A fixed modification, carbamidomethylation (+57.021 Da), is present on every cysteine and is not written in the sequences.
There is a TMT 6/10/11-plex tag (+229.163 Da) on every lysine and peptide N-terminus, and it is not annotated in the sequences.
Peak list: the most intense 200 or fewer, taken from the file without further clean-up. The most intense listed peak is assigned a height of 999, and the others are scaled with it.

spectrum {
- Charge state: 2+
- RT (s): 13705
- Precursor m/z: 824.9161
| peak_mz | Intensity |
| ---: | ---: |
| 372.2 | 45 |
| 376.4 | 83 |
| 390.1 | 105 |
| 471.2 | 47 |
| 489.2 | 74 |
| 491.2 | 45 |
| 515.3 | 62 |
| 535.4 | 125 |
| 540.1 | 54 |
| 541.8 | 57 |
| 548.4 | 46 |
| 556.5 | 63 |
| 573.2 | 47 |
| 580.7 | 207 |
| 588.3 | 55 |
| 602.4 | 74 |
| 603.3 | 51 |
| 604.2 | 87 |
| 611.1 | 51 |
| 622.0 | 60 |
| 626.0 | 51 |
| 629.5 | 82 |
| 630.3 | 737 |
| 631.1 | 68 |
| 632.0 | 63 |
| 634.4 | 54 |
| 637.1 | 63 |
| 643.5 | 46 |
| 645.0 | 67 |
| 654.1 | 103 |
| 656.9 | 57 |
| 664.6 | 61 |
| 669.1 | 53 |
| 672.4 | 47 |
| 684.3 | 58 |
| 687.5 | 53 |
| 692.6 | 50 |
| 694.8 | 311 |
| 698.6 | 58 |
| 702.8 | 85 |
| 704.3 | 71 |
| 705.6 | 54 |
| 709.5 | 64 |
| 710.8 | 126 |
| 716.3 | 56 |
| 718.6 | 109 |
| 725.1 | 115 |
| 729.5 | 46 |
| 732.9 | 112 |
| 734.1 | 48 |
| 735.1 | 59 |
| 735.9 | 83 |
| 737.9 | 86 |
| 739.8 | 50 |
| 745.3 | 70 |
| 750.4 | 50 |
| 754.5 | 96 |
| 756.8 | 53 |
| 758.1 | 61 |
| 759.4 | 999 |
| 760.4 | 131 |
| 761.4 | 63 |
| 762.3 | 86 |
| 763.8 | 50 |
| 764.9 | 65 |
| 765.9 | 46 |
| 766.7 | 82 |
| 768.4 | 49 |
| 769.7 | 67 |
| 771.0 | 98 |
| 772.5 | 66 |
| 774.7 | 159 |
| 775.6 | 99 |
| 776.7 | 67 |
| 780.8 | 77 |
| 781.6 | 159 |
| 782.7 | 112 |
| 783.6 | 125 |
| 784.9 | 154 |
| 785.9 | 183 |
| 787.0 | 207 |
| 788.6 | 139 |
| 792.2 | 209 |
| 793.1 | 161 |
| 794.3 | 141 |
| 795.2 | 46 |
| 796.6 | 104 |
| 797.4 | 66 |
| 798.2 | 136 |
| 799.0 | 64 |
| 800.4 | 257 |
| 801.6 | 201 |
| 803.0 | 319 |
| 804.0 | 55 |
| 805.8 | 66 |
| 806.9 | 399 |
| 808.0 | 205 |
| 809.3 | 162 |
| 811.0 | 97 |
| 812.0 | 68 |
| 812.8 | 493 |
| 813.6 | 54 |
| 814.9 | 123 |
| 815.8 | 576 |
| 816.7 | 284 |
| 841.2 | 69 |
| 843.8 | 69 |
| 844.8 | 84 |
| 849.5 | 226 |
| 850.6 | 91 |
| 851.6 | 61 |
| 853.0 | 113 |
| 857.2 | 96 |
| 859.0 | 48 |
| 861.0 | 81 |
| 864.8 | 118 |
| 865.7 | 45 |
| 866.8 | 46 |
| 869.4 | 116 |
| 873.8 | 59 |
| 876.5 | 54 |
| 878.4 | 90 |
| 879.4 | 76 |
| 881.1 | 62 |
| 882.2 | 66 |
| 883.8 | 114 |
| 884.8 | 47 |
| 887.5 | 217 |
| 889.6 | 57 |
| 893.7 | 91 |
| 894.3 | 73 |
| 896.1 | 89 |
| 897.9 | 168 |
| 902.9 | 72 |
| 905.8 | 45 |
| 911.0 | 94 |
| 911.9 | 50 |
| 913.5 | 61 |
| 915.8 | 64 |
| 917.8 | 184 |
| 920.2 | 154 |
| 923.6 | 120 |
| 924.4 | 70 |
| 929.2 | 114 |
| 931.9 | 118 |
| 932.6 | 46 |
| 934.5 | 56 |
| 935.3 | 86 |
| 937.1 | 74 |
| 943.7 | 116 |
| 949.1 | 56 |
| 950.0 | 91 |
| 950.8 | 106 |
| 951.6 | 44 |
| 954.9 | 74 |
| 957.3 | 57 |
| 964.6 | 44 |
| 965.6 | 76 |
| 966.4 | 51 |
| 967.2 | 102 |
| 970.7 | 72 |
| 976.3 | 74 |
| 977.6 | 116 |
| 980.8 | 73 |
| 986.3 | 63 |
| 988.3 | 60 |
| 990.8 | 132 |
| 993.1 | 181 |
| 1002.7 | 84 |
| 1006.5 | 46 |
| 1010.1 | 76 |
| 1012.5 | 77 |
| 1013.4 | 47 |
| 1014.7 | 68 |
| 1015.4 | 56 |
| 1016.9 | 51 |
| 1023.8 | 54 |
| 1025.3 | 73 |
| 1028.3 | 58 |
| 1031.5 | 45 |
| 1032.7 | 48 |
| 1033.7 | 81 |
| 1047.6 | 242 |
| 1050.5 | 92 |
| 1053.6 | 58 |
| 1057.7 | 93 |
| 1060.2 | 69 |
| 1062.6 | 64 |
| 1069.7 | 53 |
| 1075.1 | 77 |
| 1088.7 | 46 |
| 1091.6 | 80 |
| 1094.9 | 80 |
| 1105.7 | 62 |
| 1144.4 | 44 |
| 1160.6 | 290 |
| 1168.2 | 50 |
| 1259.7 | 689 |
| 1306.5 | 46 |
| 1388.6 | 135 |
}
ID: IQEEASCLVEEL - almost certain, 99%
Modified residues: only the fixed ones
Chemical formula: C67[13C]4H118N15[15N]O26S
Intensity explained: 14%
Cleavages seen: 6 of 11
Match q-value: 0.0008
Cleavage: one end was not made by the enzyme
Order not shown by the fragments: I1-E4, E10-L12
Peak annotations: y3 at 390.1; y5 at 602.4; y6 at 762.3; y7 at 849.5; b4 at 729.5; b5 at 800.4; b6 at 887.5; b7 at 1047.6; b8 at 1160.6; b9 at 1259.7; y3-H2O at 372.2; y9-H2O at 1031.5; a5 at 772.5; precursor-H2O^2+ at 815.8; y7 M+1 at 850.6

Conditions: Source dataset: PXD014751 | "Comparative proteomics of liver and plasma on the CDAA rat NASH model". The biological source of the sample is Rattus norvegicus. Sample conditions: strain: Han Wistar (RjHan:WI); time: 12 weeks on diet; diet: CDAA and CSAA animals mixed in one TMT plex. The protease used was trypsin. For these measurements the instrument was Orbitrap Fusion Lumos and fragmentation was done by CID. Fragments were measured at unit resolution, so match them within 0.5 m/z.